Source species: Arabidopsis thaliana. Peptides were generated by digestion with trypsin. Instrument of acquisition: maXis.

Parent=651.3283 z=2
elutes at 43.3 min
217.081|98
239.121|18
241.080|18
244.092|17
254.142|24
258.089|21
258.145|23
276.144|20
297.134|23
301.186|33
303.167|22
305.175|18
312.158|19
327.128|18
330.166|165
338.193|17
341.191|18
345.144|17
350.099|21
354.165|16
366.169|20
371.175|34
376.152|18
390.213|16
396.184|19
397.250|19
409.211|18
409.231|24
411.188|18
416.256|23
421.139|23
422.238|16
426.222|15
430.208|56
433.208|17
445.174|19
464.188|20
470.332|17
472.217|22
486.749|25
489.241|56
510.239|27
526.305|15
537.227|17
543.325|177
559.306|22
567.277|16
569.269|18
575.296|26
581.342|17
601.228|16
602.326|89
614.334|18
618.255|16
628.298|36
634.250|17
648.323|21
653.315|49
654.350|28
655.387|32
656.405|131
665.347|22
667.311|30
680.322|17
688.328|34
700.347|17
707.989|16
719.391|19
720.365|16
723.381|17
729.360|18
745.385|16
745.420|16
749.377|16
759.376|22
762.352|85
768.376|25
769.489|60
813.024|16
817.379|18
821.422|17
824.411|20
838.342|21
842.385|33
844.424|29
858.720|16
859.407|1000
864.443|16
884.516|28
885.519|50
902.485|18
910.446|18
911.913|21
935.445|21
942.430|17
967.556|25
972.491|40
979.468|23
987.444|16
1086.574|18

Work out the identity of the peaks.
b(2): 217.081
PC[+57.0215] internal: 258.089
b(3)-H2O: 312.158
b(3): 330.166
LPC[+57.0215] internal: 371.175
y(8) 2+: 430.208
y(5)-NH3: 472.217
y(9) 2+: 486.749
y(5): 489.241
y(6): 602.326
y(7): 762.352
y(8)-NH3: 842.385
y(8): 859.407
y(9): 972.491

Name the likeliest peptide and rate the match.
SELLPC[+57.0215]LGAADR (0.99)

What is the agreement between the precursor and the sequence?
The calculated m/z equals 651.3295; accordingly, the error equals -1.9 ppm.

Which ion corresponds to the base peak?
m/z: 859.407 | Ion: y(8) | Description: the last 8 residues (PCLGAADR), charge 1+

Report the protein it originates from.
Transportin-1 (TRN1, Q8H0U4), residues 97 to 108; the same sequence is also encoded elsewhere (other genes: 3).